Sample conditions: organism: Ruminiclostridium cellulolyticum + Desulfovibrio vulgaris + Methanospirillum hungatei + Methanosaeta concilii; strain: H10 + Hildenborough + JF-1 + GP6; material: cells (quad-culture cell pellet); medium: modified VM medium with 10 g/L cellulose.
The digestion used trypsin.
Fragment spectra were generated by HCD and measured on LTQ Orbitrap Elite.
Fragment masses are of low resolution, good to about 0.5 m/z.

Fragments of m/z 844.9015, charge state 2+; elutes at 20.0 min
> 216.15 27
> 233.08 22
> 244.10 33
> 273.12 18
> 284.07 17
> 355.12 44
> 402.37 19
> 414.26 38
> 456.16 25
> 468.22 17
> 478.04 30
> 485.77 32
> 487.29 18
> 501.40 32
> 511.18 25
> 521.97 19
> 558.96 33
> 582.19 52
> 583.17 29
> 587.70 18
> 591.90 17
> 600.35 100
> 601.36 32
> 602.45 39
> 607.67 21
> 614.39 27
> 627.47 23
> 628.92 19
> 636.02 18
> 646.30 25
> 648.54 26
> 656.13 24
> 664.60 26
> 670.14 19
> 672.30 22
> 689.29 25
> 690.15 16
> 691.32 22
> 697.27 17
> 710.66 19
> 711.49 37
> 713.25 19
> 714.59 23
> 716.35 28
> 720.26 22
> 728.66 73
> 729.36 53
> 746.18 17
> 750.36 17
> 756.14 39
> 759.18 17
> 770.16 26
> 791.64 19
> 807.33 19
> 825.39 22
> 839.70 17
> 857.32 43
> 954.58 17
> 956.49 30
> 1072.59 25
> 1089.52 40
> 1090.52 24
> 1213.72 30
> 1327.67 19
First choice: VSKGDLPQETSANEVD
Match probability: 0.99
Other possibilities: none close
Modified residues: none | Elemental formula: C69H113N19O30 | Calculated monoisotopic mass: 1687.7901 Da | Error: -1.0 ppm | Intensity explained: 24% | Cleavages seen: 8 of 15 | Organism: Ruminiclostridium cellulolyticum | Observed mass: 1687.788 Da | Order not shown by the fragments: V1-D5, T10-A12, V15-D16
Marked peaks:
mz,ion
233.08,y2
1089.52,y10
487.29,b5
600.35,b6
697.27,b7
825.39,b8
954.58,b9
1213.72,b12
1327.67,b13
664.60,b13++
355.12,b4-NH3
807.33,b8-H2O
601.36,b6 isotope
1090.52,y10 isotope